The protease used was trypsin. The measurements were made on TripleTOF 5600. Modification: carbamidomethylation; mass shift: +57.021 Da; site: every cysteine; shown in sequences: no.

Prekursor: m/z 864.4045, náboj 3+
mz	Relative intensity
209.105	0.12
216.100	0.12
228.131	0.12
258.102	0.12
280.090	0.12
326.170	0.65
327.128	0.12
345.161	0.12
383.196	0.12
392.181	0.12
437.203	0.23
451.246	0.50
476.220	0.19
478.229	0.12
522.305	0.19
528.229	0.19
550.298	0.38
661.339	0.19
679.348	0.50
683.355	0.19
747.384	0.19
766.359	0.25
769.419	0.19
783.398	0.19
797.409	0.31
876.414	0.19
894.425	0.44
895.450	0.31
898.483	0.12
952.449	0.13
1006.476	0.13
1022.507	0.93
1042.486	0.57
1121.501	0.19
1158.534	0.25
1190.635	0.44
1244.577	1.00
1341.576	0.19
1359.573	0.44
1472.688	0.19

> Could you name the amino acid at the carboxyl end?
R (arginine).

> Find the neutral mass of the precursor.
That works out to 2590.192 Da: (m/z − 1.00728) × 3.

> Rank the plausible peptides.
#1 HAVELESQQPLDSDGSTNTMLYR, secure, 99%

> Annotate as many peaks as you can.
209.105 = b2, 216.100 = internal SQ, 326.170 = internal PLD, 522.305 = a5, 528.229 = internal PLDSD, 550.298 = b5, 661.339 = b6-H2O, 679.348 = b6, 683.355 = y5, 766.359 = b7, 797.409 = y6, 876.414 = b8-H2O, 894.425 = b8, 1022.507 = b9, 1042.486 = y9, 1244.577 = y11, 1341.576 = y12-H2O, 1359.573 = y12, 1472.688 = y13

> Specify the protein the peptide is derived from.
Delta-1-pyrroline-5-carboxylate dehydrogenase, mitochondrial (LOC110528017, A0A8C7S3U5), residues 485 to 507; number of other genes with the same peptide: 10.

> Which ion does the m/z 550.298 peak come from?
What appears at m/z 550.298 is b5, namely the first 5 residues (HAVEL), charge 1+.